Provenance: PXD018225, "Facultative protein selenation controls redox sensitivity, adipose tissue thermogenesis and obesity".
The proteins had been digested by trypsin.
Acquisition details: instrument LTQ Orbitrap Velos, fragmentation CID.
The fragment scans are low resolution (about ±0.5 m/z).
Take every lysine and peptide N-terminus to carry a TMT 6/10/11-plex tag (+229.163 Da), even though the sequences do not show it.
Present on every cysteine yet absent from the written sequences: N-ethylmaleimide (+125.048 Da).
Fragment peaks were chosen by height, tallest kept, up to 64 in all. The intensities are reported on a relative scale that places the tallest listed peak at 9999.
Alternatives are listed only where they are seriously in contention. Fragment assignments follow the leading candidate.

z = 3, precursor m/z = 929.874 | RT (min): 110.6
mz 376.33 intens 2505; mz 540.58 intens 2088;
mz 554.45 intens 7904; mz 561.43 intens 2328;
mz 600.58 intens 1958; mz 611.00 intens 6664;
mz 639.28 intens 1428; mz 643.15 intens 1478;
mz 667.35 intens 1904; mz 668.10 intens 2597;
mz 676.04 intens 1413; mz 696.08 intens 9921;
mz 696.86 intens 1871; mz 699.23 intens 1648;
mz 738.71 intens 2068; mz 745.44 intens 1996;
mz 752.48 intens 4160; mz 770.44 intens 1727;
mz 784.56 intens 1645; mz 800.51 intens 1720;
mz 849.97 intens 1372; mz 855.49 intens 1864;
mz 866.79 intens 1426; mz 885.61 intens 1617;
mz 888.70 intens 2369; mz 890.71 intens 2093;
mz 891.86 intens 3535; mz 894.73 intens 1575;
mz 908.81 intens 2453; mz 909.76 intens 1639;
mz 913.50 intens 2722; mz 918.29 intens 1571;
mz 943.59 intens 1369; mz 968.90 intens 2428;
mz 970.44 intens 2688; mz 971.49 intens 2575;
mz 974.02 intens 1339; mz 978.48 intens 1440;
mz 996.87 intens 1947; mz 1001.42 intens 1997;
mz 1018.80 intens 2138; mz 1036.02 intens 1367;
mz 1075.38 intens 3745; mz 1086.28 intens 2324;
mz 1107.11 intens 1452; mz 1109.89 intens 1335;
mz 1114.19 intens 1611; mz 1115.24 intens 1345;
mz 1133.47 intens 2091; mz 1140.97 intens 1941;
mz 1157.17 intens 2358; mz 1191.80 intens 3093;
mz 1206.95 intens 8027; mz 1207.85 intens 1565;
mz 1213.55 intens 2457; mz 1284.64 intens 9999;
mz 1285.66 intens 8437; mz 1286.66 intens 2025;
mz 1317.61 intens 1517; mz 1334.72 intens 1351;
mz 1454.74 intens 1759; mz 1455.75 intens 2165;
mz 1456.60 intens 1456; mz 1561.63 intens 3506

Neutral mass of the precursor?
2786.600 Da, found by subtracting 1.00728 from the m/z and multiplying the difference by 3.

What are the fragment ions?
639.28 [y5], 1284.64 [y11], 643.15 [y11++], 1454.74 [y13], 784.56 [y14++], 974.02 [y17++], 1114.19 [y20++], 561.43 [b3], 745.44 [b5], 970.44 [b7], 554.45 [b8++], 611.00 [b9++], 667.35 [b10++], 696.08 [b11++], 1018.80 [b17++], 1075.38 [b18++], 1213.55 [b20++], 752.48 [y6 or b12++], 1285.66 [y11 13C]

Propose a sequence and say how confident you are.
1. FALPSPQHILGLPIGQHIYLSTR: almost certain